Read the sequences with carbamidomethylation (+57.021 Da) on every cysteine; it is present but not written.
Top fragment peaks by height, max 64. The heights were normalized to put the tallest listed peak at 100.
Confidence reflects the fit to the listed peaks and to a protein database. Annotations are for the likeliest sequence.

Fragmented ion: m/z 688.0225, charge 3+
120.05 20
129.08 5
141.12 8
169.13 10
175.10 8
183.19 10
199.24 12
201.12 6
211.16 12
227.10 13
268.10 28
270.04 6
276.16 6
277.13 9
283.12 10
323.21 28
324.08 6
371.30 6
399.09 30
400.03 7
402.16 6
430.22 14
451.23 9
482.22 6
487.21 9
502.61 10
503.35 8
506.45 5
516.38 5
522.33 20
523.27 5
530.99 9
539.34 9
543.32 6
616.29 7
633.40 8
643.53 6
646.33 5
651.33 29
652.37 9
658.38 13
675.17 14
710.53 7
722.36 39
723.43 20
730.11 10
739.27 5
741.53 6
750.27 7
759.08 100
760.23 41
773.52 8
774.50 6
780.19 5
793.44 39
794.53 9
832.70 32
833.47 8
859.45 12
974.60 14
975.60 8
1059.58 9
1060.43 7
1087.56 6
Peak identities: 175.10 y1 +R | 451.23 y3 +FE | 522.33 y4 +A | 651.33 y5 +E | 722.36 y6 +A | 793.44 y7 +A | 502.61 y9^2+ +PL | 530.99 y10^2+ +G | 227.10 b2 +IL | 503.35 b4 +FE | 616.29 b5 +L | 1059.58 b10 | 633.40 y5-H2O | 199.24 a2 | 120.05 Imm-F | 523.27 y4 13C | 652.37 y5 13C | 723.43 y6 13C | 794.53 y7 13C
Peptide candidates:
- ILFELDGVDGPLAAEAFER (firm, 99%)
Monoisotopic mass: 2061.0419 Da
Intensity explained: 33%
Backbone bonds with an ion: 11 of 18
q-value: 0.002
Order not shown by the fragments: F3-E4, D6-D9, P11-L12, F17-E18

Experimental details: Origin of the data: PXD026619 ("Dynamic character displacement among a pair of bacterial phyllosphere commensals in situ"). The study's record names Rhizobium sp. Leaf68 and Sphingomonas sp. Leaf257. Cleaved with trypsin. Acquired on Orbitrap Fusion with HCD. Fragment masses are of low resolution, good to about 0.5 m/z.